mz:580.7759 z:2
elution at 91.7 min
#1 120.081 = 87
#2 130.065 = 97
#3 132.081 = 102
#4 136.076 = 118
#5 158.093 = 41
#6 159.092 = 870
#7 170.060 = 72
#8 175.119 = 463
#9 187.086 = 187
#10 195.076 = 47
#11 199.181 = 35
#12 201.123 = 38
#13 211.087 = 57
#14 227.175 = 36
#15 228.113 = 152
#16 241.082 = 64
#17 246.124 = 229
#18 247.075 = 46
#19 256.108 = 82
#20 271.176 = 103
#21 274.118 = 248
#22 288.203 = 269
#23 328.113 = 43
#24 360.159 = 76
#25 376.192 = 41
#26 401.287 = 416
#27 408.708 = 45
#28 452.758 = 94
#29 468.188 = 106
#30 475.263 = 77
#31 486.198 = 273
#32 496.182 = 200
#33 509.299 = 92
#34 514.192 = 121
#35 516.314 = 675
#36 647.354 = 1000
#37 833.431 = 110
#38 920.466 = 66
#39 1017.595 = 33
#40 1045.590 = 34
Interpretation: (-17.03)-QESWMDIIR
Certainty: 99%
PTMs: cyclisation to pyroglutamate on the N-terminus
Chemical formula: C51H77N13O16S
Calculated mass: 1159.5332 Da
Precursor error: +3.5 ppm
Matched intensity: 79%
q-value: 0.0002
Observed mass: 1159.537 Da
Order not shown by the fragments: Q1-E2
Matched peaks: y1-NH3 (158.093), Imm-W (159.092), y1 (175.119), int. II-CO (199.181), int. II (227.175), b2 (241.082), int. SW-CO (246.124), int. MD (247.075), int. SW-H2O (256.108), y2-NH3 (271.176), int. SW (274.118), y2 (288.203), b3 (328.113), int. MDI (360.159), y3 (401.287), y6-NH3(2+) (408.708), a4 (486.198), b4-H2O (496.182), b4 (514.192), y4 (516.314), y5 (647.354), y6 (833.431), y7 (920.466)

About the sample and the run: The biological material was derived from Drosophila melanogaster. Enzyme used for proteolysis: trypsin. Note that the data were acquired on Q Exactive with HCD fragmentation.